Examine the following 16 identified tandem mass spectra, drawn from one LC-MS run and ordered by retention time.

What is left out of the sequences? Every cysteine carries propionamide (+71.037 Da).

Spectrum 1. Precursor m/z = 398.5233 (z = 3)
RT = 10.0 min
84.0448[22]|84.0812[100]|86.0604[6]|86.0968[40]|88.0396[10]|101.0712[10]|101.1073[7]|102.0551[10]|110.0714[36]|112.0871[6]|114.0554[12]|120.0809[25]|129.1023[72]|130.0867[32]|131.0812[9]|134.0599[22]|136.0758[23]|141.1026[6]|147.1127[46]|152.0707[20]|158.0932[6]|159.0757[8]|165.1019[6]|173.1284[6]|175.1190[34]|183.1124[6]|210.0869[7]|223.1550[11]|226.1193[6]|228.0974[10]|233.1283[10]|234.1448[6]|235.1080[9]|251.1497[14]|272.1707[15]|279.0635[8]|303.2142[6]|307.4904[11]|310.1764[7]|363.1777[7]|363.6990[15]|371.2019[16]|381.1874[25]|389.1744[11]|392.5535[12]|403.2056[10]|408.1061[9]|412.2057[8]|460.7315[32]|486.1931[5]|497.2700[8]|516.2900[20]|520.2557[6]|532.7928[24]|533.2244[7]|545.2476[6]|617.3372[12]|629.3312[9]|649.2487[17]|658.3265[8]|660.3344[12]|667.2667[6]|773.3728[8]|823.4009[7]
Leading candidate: DGTPYNNEKR
Conf.: probable
Annotated peaks: 84.04 -> Imm-E-H2O; 84.08 -> Imm-K-NH3; 88.04 -> a(1); 101.11 -> Imm-K; 102.06 -> Imm-E; 112.09 -> Imm-R-NH3; 136.08 -> Imm-Y; 158.09 -> y(1)-NH3; 175.12 -> y(1); 303.21 -> y(2); 307.49 -> y(7)(3+); 403.21 -> y(6)-H2O(2+); 412.21 -> y(6)(2+); 460.73 -> y(7)(2+); 660.33 -> y(5); 823.40 -> y(6)

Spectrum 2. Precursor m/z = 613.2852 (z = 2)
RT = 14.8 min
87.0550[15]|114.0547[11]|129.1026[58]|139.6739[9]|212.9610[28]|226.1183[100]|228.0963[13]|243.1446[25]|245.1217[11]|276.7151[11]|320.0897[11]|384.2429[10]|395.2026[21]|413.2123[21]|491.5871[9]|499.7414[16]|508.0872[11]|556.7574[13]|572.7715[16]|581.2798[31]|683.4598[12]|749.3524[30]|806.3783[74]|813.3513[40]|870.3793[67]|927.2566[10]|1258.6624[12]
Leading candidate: [+42.0106]-ANKGPSYGM[+15.9949]SR
Conf.: probable
Annotated peaks: 87.06 -> Imm-N; 114.05 -> b(1); 228.10 -> b(2); 245.12 -> y(2)-NH3; 395.20 -> b(4)-H2O; 413.21 -> b(4); 499.74 -> y(9)(2+); 556.76 -> y(10)(2+); 581.28 -> p-CH4SO(2+); 749.35 -> y(7)-CH4SO; 806.38 -> y(8)-CH4SO; 813.35 -> y(7); 870.38 -> y(8)

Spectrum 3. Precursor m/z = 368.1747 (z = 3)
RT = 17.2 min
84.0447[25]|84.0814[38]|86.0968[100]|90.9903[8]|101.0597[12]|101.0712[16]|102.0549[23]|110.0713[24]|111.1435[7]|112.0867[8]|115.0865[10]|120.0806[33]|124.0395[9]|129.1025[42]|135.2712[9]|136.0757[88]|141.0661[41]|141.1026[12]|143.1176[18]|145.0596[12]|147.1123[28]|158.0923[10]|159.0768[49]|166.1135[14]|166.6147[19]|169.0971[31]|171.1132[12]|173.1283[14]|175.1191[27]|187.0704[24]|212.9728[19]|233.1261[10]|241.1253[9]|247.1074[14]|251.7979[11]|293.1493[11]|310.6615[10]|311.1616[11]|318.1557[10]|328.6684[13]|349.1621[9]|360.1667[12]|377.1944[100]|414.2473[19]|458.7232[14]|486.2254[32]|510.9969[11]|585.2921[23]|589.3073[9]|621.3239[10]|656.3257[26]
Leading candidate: GEYPAVHCR
Conf.: secure
Annotated peaks: 84.04 -> Imm-E-H2O; 102.05 -> Imm-E; 110.07 -> Imm-H; 112.09 -> Imm-R-NH3; 136.08 -> Imm-Y; 158.09 -> y(1)-NH3; 159.08 -> a(2); 175.12 -> y(1); 187.07 -> b(2); 251.80 -> y(6)(3+); 293.15 -> y(4)(2+); 328.67 -> y(5)(2+); 349.16 -> y(2); 377.19 -> y(6)(2+); 458.72 -> y(7)(2+); 486.23 -> y(3); 585.29 -> y(4); 656.33 -> y(5)

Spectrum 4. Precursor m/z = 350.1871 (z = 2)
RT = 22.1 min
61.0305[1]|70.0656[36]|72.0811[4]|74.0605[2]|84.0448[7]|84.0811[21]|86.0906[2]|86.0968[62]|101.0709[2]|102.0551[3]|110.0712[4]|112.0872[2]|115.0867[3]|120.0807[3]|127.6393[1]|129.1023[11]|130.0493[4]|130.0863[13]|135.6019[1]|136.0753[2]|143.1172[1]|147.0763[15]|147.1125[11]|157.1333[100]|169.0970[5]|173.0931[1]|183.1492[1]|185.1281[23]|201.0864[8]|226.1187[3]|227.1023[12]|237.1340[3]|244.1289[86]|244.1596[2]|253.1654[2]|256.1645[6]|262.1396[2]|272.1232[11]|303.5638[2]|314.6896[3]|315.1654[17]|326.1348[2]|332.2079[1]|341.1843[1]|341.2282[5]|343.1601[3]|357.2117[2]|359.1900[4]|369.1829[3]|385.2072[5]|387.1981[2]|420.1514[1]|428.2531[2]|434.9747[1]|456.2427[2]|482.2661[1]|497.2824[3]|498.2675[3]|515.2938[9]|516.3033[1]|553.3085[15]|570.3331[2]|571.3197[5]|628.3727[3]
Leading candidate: AIAEAPQ
Conf.: probable
Annotated peaks: 70.07 -> Imm-P; 84.04 -> Imm-E-H2O; 86.10 -> Imm-L/I; 101.07 -> Imm-Q; 102.06 -> Imm-E; 130.05 -> y(1)-NH3; 147.08 -> y(1); 157.13 -> a(2); 169.10 -> int. AP; 173.09 -> int. AE-CO; 185.13 -> b(2); 201.09 -> int. AE; 226.12 -> y(2)-H2O; 227.10 -> y(2)-NH3; 244.13 -> y(2); 256.16 -> b(3); 272.12 -> int. AEA; 315.17 -> y(3); 341.18 -> p-H2O(2+); 357.21 -> a(4); 385.21 -> b(4); 456.24 -> b(5)

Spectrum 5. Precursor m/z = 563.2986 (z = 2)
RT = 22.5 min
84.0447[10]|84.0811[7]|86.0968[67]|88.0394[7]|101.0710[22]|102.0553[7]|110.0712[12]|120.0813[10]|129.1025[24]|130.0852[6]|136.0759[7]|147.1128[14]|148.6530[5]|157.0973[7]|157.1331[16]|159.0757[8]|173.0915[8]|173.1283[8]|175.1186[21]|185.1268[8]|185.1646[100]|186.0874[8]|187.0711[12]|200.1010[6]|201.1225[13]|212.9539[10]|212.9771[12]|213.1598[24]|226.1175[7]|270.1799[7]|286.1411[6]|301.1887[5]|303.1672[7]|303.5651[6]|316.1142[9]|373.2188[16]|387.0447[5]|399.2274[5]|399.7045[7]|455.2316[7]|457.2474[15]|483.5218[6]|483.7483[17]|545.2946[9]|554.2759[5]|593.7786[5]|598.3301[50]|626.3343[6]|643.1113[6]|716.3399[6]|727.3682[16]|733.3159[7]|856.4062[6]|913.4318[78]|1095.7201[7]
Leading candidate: LVGEEPQPTR
Conf.: secure
Annotated peaks: 84.04 -> Imm-E-H2O; 86.10 -> Imm-L/I; 101.07 -> Imm-Q; 102.06 -> Imm-E; 129.10 -> int. VG-CO; 157.10 -> int. VG; 159.08 -> int. GE-CO; 175.12 -> y(1); 185.16 -> a(2); 187.07 -> int. GE; 213.16 -> b(2); 226.12 -> int. PQ; 270.18 -> b(3); 286.14 -> int. VGE; 316.11 -> int. GEE; 373.22 -> y(3); 399.23 -> b(4); 598.33 -> y(5); 727.37 -> y(6); 856.41 -> y(7); 913.43 -> y(8)

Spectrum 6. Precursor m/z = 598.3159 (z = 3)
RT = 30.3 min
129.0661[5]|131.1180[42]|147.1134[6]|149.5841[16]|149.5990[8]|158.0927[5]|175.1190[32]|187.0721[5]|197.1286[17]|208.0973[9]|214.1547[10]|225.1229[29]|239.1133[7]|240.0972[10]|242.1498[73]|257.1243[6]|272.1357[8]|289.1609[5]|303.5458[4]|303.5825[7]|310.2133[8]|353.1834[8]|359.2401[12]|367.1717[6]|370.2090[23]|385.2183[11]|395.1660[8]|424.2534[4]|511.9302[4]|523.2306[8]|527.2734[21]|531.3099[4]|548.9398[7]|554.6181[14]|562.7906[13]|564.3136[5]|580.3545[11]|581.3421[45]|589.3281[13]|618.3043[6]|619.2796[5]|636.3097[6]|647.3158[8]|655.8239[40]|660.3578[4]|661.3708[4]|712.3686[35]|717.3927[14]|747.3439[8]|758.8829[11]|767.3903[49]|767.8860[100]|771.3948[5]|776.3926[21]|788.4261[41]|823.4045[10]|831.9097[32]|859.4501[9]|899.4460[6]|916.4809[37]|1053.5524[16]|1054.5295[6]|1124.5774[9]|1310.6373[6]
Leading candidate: LQQLGEAHQAQTEALR
Conf.: secure
Annotated peaks: 158.09 -> y(1)-NH3; 175.12 -> y(1); 187.07 -> int. GE; 214.15 -> a(2); 225.12 -> b(2)-NH3; 242.15 -> b(2); 257.12 -> int. QQ; 353.18 -> b(3)-NH3; 359.24 -> y(3); 370.21 -> b(3); 395.17 -> int. GEAH; 527.27 -> y(9)(2+); 562.79 -> y(10)(2+); 589.33 -> y(5); 618.30 -> y(11)-H2O(2+); 647.32 -> y(12)-NH3(2+); 655.82 -> y(12)(2+); 712.37 -> y(13)(2+); 717.39 -> y(6); 767.39 -> y(14)-H2O(2+); 767.89 -> y(14)-NH3(2+); 771.39 -> y(7)-NH3; 776.39 -> y(14)(2+); 788.43 -> y(7); 831.91 -> y(15)-NH3(2+); 859.45 -> b(8)-H2O; 899.45 -> y(8)-NH3; 916.48 -> y(8); 1053.55 -> y(9); 1124.58 -> y(10); 1310.64 -> y(12)

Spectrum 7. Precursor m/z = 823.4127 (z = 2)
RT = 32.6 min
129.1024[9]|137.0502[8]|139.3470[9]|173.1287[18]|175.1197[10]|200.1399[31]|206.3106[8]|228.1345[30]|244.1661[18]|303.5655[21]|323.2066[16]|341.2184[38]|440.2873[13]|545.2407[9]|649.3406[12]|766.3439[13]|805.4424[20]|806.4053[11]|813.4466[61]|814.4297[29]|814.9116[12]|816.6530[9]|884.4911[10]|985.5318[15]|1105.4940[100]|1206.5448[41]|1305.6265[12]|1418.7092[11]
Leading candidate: QVLVTPGNAGTACSEK
Conf.: probable
Annotated peaks: 129.10 -> y(1)-H2O; 200.14 -> a(2); 228.13 -> b(2); 323.21 -> b(3)-H2O; 341.22 -> b(3); 440.29 -> b(4); 766.34 -> y(7); 814.91 -> p-NH3(2+); 1105.49 -> y(11); 1206.54 -> y(12); 1305.63 -> y(13); 1418.71 -> y(14)

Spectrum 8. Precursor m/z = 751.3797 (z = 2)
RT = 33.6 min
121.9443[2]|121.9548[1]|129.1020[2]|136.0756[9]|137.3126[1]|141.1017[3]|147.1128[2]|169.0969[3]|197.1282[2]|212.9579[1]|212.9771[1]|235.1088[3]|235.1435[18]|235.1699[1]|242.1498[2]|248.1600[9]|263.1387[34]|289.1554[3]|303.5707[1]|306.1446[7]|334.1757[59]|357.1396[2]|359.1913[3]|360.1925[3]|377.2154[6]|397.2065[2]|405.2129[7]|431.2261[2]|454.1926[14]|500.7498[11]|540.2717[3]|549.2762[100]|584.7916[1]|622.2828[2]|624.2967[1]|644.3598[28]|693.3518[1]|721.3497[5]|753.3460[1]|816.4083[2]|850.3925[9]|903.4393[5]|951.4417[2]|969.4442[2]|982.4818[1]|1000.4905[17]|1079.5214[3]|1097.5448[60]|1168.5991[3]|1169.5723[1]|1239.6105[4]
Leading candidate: VYAAPPSGDPAVETK
Conf.: secure
Annotated peaks: 129.10 -> y(1)-H2O; 136.08 -> Imm-Y; 141.10 -> int. AP-CO; 147.11 -> y(1); 169.10 -> int. AP; 235.11 -> int. YA; 235.14 -> a(2); 248.16 -> y(2); 263.14 -> b(2); 306.14 -> int. YAA; 334.18 -> b(3); 357.14 -> int. PSGD; 359.19 -> y(3)-H2O; 377.22 -> a(4); 397.21 -> int. PAVE; 405.21 -> b(4); 454.19 -> int. PPSGD; 500.75 -> y(10)(2+); 540.27 -> y(11)-H2O(2+); 549.28 -> y(11)(2+); 584.79 -> y(12)(2+); 644.36 -> y(6); 816.41 -> y(8); 903.44 -> y(9); 982.48 -> y(10)-H2O; 1000.49 -> y(10); 1097.54 -> y(11); 1239.61 -> y(13)

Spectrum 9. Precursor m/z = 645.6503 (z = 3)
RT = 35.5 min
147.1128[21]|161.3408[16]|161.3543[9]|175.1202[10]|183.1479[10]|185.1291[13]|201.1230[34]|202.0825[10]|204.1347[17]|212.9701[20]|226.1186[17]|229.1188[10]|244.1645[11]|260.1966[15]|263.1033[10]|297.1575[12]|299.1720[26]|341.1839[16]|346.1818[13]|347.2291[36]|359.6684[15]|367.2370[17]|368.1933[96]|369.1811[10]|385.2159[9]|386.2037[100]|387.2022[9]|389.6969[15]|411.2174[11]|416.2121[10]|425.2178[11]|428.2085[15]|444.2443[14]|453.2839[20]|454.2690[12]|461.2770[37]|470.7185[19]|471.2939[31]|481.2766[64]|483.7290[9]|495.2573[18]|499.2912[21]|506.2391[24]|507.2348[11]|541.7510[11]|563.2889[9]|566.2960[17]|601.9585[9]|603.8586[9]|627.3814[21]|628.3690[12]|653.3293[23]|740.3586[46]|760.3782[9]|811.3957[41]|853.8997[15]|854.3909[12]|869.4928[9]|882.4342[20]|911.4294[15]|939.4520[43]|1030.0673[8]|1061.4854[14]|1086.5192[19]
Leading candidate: LPQQSHSAFGAASSASGFGK
Conf.: secure
Annotated peaks: 147.11 -> y(1); 183.15 -> a(2); 204.13 -> y(2); 346.18 -> b(6)(2+); 389.70 -> b(7)(2+); 416.21 -> b(8)-H2O(2+); 425.22 -> b(8)(2+); 495.26 -> y(5); 566.30 -> y(6); 653.33 -> y(7); 740.36 -> y(8); 760.38 -> b(7)-H2O; 811.40 -> y(9); 853.90 -> y(18)-H2O(2+); 854.39 -> y(18)-NH3(2+); 882.43 -> y(10); 911.43 -> y(19)(2+); 939.45 -> y(11); 1086.52 -> y(12)

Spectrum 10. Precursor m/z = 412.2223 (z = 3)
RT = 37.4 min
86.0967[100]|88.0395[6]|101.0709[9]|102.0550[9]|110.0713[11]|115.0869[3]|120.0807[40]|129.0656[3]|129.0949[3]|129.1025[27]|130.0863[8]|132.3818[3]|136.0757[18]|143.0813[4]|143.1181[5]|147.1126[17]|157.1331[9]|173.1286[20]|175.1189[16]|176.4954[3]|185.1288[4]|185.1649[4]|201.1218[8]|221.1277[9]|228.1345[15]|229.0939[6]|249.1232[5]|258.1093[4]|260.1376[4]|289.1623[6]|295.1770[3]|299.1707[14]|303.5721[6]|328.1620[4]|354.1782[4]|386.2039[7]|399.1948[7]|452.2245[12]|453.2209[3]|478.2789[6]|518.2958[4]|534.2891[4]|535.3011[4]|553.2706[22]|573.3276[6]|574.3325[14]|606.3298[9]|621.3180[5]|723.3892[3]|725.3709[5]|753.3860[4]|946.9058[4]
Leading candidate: NNVAIAVTYNR
Conf.: secure
Annotated peaks: 86.10 -> Imm-L/I; 136.08 -> Imm-Y; 175.12 -> y(1); 229.09 -> b(2); 289.16 -> y(2); 328.16 -> b(3); 399.19 -> b(4); 452.22 -> y(3); 553.27 -> y(4); 723.39 -> y(6)

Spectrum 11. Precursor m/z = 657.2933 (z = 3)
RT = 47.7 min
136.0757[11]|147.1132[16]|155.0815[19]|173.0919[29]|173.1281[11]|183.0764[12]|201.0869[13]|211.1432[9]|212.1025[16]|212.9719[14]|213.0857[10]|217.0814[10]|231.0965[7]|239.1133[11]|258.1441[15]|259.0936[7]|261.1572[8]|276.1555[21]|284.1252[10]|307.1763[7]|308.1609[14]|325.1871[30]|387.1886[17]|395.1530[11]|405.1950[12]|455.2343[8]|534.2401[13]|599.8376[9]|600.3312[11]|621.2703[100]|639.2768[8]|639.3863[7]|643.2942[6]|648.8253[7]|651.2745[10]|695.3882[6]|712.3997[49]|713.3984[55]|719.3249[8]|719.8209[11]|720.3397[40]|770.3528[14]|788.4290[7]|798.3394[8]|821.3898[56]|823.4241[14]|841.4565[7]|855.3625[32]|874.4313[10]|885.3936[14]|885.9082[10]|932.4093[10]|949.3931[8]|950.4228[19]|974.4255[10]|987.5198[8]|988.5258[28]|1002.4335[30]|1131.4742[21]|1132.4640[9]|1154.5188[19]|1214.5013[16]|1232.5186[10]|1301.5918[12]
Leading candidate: EATETHFGFETVSEEEK
Conf.: secure
Annotated peaks: 147.11 -> y(1); 173.09 -> a(2); 183.08 -> b(2)-H2O; 201.09 -> b(2); 213.09 -> int. TE-H2O; 217.08 -> int. SE; 231.10 -> int. TE; 239.11 -> int. TH; 258.14 -> y(2)-H2O; 259.09 -> int. EE; 276.16 -> y(2); 284.13 -> b(3)-H2O; 387.19 -> y(3)-H2O; 405.20 -> y(3); 534.24 -> y(4); 621.27 -> y(5); 651.27 -> b(6)-H2O; 719.82 -> y(12)(2+); 720.34 -> y(6); 770.35 -> y(13)(2+); 798.34 -> b(7)-H2O; 821.39 -> y(7); 855.36 -> b(8)-H2O; 885.39 -> y(15)(2+); 932.41 -> y(8)-H2O; 950.42 -> y(8); 1002.43 -> b(9)-H2O; 1131.47 -> b(10)-H2O; 1154.52 -> y(10); 1232.52 -> b(11)-H2O; 1301.59 -> y(11)

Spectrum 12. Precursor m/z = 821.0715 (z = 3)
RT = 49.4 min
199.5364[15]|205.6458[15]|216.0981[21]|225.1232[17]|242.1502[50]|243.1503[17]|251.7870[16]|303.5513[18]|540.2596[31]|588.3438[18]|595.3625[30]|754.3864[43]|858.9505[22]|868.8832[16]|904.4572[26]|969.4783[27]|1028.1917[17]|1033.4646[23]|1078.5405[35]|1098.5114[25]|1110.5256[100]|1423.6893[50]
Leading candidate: LQGPEENAAKPEVESQTLAM[+15.9949]FR
Conf.: probable
Annotated peaks: 216.10 -> int. SQ; 225.12 -> b(2)-NH3; 242.15 -> b(2); 540.26 -> y(4); 754.39 -> y(6); 904.46 -> y(16)(2+); 969.48 -> y(8); 1098.51 -> y(9); 1110.53 -> y(20)(2+); 1423.69 -> y(12)

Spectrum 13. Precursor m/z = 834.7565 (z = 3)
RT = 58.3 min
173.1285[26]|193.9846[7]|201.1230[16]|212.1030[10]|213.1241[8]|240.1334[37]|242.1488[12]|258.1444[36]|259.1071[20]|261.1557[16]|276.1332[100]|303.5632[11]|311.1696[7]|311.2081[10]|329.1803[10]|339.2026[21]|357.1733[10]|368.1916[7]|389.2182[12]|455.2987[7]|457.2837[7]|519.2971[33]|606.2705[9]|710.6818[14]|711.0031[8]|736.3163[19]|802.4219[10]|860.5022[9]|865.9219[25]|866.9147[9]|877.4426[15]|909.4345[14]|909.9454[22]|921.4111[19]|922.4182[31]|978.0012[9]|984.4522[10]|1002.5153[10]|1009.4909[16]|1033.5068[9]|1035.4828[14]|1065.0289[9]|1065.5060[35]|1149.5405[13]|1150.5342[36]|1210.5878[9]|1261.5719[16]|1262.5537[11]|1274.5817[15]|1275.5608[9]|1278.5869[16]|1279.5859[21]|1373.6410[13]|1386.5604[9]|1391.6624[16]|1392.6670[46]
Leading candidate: GVTVQTVSPFLVETNM[+15.9949]TYPM[+15.9949]KK
Conf.: probable
Annotated peaks: 240.13 -> b(3)-H2O; 258.14 -> b(3); 311.17 -> int. TVQ-H2O; 329.18 -> int. TVQ; 339.20 -> b(4)-H2O; 455.30 -> y(4)-CH4SO; 457.28 -> int. PFLV; 519.30 -> y(4); 865.92 -> y(14)(2+); 877.44 -> y(15)-CH4SO(2+); 909.43 -> y(15)(2+); 1009.49 -> y(17)(2+); 1065.03 -> y(18)-NH3(2+); 1274.58 -> y(10); 1373.64 -> y(11)

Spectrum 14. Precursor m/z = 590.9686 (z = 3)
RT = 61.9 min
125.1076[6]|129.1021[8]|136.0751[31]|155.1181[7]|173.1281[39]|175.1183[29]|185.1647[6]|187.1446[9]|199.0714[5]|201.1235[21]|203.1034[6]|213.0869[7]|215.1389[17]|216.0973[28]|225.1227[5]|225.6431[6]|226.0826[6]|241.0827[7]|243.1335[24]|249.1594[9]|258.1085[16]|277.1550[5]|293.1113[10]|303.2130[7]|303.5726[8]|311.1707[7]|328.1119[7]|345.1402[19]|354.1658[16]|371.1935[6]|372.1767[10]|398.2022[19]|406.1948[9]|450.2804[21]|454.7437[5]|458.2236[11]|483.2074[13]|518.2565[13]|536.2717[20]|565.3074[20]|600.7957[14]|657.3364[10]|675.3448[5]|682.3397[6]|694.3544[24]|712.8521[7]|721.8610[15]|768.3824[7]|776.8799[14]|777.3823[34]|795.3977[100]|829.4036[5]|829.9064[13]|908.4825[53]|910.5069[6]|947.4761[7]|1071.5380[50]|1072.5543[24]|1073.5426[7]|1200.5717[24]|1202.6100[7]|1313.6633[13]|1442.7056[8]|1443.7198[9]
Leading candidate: LSQELEYITEDFKR
Conf.: secure
Annotated peaks: 136.08 -> Imm-Y; 173.13 -> a(2); 175.12 -> y(1); 187.14 -> int. IT-CO; 201.12 -> b(2); 215.14 -> int. IT; 216.10 -> int. SQ; 225.12 -> int. EL-H2O; 225.64 -> y(3)(2+); 243.13 -> int. EL; 249.16 -> int. YI-CO; 258.11 -> int. QE; 277.16 -> int. YI; 293.11 -> int. EY; 303.21 -> y(2); 311.17 -> b(3)-H2O; 345.14 -> int. SQE; 354.17 -> int. ELE-H2O; 371.19 -> int. QEL; 372.18 -> int. ELE; 398.20 -> y(6)(2+); 406.19 -> int. LEY; 450.28 -> y(3); 454.74 -> y(7)(2+); 458.22 -> b(4); 536.27 -> y(8)(2+); 565.31 -> y(4); 600.80 -> y(9)(2+); 657.34 -> y(10)(2+); 682.34 -> b(6)-H2O; 694.35 -> y(5); 712.85 -> y(11)-H2O(2+); 721.86 -> y(11)(2+); 776.88 -> y(12)-H2O(2+); 777.38 -> y(6)-H2O; 795.40 -> y(6); 829.40 -> y(13)(2+); 908.48 -> y(7); 1071.54 -> y(8); 1200.57 -> y(9); 1313.66 -> y(10); 1442.71 -> y(11); 1443.72 -> y(11)+i

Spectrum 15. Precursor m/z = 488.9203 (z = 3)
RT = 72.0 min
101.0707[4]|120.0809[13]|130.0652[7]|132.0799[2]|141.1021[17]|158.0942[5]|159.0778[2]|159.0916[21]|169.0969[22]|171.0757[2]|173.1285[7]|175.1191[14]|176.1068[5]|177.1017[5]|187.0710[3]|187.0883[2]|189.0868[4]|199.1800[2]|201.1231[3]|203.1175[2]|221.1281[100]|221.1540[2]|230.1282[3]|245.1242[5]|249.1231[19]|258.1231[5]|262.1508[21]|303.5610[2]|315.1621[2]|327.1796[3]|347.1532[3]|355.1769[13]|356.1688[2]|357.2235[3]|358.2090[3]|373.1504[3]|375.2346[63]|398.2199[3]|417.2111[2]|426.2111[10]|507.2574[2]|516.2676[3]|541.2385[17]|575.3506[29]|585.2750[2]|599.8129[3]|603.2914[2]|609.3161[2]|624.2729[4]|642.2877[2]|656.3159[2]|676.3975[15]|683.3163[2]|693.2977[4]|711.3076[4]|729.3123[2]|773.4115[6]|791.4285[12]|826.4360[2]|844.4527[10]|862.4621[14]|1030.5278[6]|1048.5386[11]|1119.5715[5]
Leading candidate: TFPAWADTSILSR
Conf.: secure
Annotated peaks: 120.08 -> Imm-F; 141.10 -> int. PA-CO; 158.09 -> y(1)-NH3; 159.08 -> int. AD-CO; 159.09 -> Imm-W; 169.10 -> int. PA; 171.08 -> int. TS-H2O; 173.13 -> int. SI-CO; 175.12 -> y(1); 187.07 -> int. AD; 189.09 -> int. TS; 201.12 -> int. SI; 221.13 -> a(2); 230.13 -> int. AW-CO; 245.12 -> y(2)-NH3; 249.12 -> b(2); 258.12 -> int. AW; 262.15 -> y(2); 355.18 -> int. PAW; 357.22 -> y(3)-H2O; 358.21 -> y(3)-NH3; 373.15 -> int. WAD; 375.23 -> y(3); 417.21 -> b(4); 426.21 -> int. PAWA; 541.24 -> int. PAWAD; 575.35 -> y(5); 599.81 -> y(11)-H2O(2+); 603.29 -> b(5); 642.29 -> int. PAWADT; 656.32 -> b(6)-H2O; 676.40 -> y(6); 773.41 -> y(7)-H2O; 791.43 -> y(7); 844.45 -> y(8)-H2O; 862.46 -> y(8); 1030.53 -> y(9)-H2O; 1048.54 -> y(9); 1119.57 -> y(10)

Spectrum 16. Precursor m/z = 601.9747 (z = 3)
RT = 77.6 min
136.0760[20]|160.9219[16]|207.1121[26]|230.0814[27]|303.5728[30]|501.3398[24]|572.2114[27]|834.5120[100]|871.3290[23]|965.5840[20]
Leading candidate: YM[+15.9949]GGFANNVSFVGALLK
Conf.: probable
Annotated peaks: 136.08 -> Imm-Y; 501.34 -> y(5); 572.21 -> b(5); 834.51 -> y(8); 871.33 -> b(8)

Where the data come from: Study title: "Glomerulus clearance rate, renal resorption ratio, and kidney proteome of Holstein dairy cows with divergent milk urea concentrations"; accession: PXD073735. Sample: Bos taurus. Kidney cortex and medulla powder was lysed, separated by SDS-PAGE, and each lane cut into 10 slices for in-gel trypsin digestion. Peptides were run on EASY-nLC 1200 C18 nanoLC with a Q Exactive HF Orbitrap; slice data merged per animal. Peptides were produced with trypsin as the protease. MS instrument: Q Exactive HF.